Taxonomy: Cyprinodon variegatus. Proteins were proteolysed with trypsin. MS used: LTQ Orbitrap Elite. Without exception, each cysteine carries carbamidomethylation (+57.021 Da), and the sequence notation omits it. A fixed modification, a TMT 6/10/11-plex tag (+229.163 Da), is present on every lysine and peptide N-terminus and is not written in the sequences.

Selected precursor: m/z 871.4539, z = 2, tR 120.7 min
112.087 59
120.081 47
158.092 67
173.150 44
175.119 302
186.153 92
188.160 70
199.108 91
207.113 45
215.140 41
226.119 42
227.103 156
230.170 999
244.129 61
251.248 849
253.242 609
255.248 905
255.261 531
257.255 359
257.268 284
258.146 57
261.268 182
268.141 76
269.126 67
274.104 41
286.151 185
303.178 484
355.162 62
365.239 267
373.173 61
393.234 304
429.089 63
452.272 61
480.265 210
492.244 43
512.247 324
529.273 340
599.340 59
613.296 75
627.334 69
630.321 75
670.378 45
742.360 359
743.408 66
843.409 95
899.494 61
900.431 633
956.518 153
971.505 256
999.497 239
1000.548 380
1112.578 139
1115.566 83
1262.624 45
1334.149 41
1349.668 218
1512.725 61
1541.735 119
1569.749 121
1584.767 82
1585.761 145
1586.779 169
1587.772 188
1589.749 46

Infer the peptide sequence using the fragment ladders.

The precursor ion (m/z 871.4539, charge 2+) has a neutral mass of 1740.893 Da.

y ladder (C-terminus first), start = water + proton (19.018):
y1 175.119: +156.101 = R
y2 303.178: +128.059 = Q
y4 529.273: +226.095 = a gap consistent with E + P
y5 630.321: +101.048 = T
y6 743.408: +113.087 = L/I
y(n) 899.494: +156.086 = a gap consistent with R, or G + V
y(n) 1000.548: +101.054 = T
y(n) 1115.566: +115.018 = D
y(n) 1349.668: +234.102 = a gap consistent with A + Y, or F + S, or H + P
Between the last y ion and the whole peptide (MH+): 392.23 = Y with the terminal +229.16

b ladder (N-terminus first), start = proton (1.007):
b1 393.234: +392.227 = Y with the terminal +229.16
b2 480.265: +87.031 = S
b3 627.334: +147.069 = F
b4 742.360: +115.026 = D
b5 843.409: +101.049 = T
b6 900.431: +57.022 = G
b7 999.497: +99.066 = V
b8 1112.578: +113.081 = L/I

Result: YSFDTGVLT[226.095 Da]QR, incomplete where a mass is shown. L stands for leucine or isoleucine, which have the same mass.

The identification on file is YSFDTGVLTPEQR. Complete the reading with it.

PE weighs 226.095, for the gap of 226.095.
Whole peptide: calculated 1740.889 Da, measured 1740.893.

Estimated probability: 99%
Assignments:
175.119,y1
303.178,y2
529.273,y4
630.321,y5
743.408,y6
899.494,y8
1000.548,y9
1115.566,y10
1349.668,y12
393.234,b1
480.265,b2
627.334,b3
742.360,b4
843.409,b5
900.431,b6
999.497,b7
1112.578,b8
158.092,y1-NH3
286.151,y2-NH3
512.247,y4-NH3
613.296,y5-NH3
365.239,a1
452.272,a2
599.340,a3
971.505,a7
199.108,int. TP
215.140,int. LT
227.103,int. PE
258.146,int. TGV
274.104,int. DTG
355.162,int. PEQ
373.173,int. DTGV
112.087,imm(R-NH3)
120.081,imm(F)
230.170,tag ion